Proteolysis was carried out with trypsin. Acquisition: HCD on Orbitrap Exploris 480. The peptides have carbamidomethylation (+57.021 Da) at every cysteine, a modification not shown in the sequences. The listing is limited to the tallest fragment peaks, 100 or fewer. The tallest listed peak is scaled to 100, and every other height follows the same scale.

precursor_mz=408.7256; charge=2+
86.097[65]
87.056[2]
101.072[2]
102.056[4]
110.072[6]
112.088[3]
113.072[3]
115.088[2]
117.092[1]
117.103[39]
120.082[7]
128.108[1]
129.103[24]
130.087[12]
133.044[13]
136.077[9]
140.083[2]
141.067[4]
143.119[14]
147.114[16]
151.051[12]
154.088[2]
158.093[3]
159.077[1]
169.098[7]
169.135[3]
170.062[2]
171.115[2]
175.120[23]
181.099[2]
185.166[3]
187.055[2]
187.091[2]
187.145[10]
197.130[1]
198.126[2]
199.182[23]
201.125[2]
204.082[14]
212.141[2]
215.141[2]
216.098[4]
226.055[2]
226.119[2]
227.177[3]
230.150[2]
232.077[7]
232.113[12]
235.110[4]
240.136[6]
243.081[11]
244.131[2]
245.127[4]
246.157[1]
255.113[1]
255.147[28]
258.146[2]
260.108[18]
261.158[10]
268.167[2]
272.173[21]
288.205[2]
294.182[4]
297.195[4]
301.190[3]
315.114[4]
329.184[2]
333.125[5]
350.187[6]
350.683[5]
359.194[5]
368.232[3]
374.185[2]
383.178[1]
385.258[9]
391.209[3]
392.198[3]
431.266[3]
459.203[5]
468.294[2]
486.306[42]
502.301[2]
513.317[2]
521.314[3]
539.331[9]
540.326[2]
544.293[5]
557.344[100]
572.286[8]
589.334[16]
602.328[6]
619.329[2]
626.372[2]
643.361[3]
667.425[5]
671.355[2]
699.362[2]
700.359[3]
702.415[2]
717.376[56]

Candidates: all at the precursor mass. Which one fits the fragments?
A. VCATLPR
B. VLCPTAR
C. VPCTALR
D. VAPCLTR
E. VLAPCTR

The answer is A. Per candidate, the matched b and y ions number 8 for A, 4 for B, 5 for C, 5 for D and 3 for E.

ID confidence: confident
What each peak is:
175.120 → y1
272.173 → y2
385.258 → y3
486.306 → y4
557.344 → y5
717.376 → y6
359.194 → y6 2+
260.108 → b2
158.093 → y1-NH3
255.147 → y2-NH3
368.232 → y3-NH3
468.294 → y4-H2O
539.331 → y5-H2O
699.362 → y6-H2O
350.187 → y6-H2O 2+
232.113 → a2
187.145 → int(TL-CO)
197.130 → int(TL-H2O)
204.082 → int(CA-CO)
215.141 → int(TL)
232.077 → int(CA)
315.114 → int(CAT-H2O)
333.125 → int(CAT)
86.097 → L/I immonium
112.088 → R-NH3 immonium
133.044 → C(cam) immonium